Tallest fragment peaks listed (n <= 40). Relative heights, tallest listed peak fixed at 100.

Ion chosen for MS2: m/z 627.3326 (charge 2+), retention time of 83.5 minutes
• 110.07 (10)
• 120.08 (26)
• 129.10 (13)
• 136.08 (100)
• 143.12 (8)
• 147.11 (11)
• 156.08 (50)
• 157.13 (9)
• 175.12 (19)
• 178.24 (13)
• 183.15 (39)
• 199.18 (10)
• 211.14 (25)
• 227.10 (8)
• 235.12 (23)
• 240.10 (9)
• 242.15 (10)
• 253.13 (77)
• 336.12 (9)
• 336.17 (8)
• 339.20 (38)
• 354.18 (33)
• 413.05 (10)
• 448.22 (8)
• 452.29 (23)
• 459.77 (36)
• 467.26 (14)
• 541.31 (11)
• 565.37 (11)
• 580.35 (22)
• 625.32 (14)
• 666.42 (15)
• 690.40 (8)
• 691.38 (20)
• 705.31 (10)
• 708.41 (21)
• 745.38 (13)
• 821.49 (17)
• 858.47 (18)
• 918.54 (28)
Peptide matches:
1. GDYPLQLITPH | confident
Modifications: none
Chemical formula: C58H88N14O17
Error: +4.4 ppm
Share of listed intensity explained: 76%
Protein's organism: Moorella thermoacetica
Neutral mass: 1252.651 Da
Order taken from the database: G1-D2
Interpreted peaks:
136.08  immonium Y
253.13  y2
156.08  y1
183.15  int. PL-CO
339.20  int. PLQ
459.77  y8++
354.18  y3
918.54  y8
211.14  int. PL
235.12  y2-H2O
452.29  int. PLQL
580.35  y5
708.41  y6
691.38  y6-NH3
821.49  y7
666.42  int. PLQLIT
467.26  y4
541.31  y9++
565.37  int. PLQLI
110.07  immonium H
242.15  int. LQ
336.12  b3
336.17  y3-H2O
690.40  y6-H2O

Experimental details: This one is from Moorella thermoacetica ATCC 39073. Sample details: strain: ATCC 39073. Cleaved with trypsin. Fragment spectra were generated by HCD and measured on Orbitrap Fusion Lumos.